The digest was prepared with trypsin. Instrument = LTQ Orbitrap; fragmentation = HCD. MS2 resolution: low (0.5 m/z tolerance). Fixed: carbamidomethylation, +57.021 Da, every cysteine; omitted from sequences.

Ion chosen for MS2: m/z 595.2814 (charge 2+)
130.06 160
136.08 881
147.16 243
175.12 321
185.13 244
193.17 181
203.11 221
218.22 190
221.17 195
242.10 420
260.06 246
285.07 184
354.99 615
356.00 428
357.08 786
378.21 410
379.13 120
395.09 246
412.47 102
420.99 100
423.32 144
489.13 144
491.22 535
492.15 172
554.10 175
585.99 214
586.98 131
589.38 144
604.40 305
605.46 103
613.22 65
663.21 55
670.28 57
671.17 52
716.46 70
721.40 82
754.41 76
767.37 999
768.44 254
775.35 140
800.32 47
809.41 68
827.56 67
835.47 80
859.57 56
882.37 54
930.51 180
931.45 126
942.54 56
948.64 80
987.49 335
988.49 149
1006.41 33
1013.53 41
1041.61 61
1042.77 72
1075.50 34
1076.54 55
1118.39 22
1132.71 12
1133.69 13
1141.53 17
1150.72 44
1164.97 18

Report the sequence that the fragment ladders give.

Precursor m/z = 595.2814, charge = 2+, neutral mass = 1188.548 Da.

Series: y; read from: C-terminus; start: water plus a proton (19.018):
y1 147.16: +128.14 = K/Q
y2 218.22: +71.06 = A
y3 378.21: +159.99 = C(+57.02)
y4 491.22: +113.01 = L/I
y5 604.40: +113.18 = L/I
y6 767.37: +162.97 = Y
y7 930.51: +163.14 = Y
y8 987.49: +56.98 = G
The gap from the last y ion to the whole peptide (MH+) is 202.07, which corresponds to perhaps A + M, or D + S, or T + T (order unknown)

b ladder as read from the N-terminus, with a proton (1.007) as the base:
b2 203.11: +202.10 = perhaps A + M, or D + S, or T + T (order unknown)
b3 260.06: +56.95 = G
b4 423.32: +163.26 = Y

Reading, N- to C-terminus: <202.10>GYYLLCA(K/Q) (unresolved stretches are given as masses). Mass does not tell L from I, so L stands for either.

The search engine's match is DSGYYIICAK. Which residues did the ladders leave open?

The gap of 202.10 is DS, calculated 202.059.
Peptide mass: 1188.549 Da (calculated).

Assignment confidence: high, 99%
Identified fragments: 767.37: y6, 136.08: imm. Y, 491.22: y4, 242.10: b3-H2O, 378.21: y3, 987.49: y8, 175.12: a2, 604.40: y5, 768.44: y6 isotope, 260.06: b3, 395.09: a4, 185.13: b2-H2O, 147.16: y1, 203.11: b2, 218.22: y2, 930.51: y7, 492.15: y4 isotope, 130.06: y1-NH3, 988.49: y8 isotope, 423.32: b4, 931.45: y7 isotope, 379.13: y3 isotope, 605.46: y5 isotope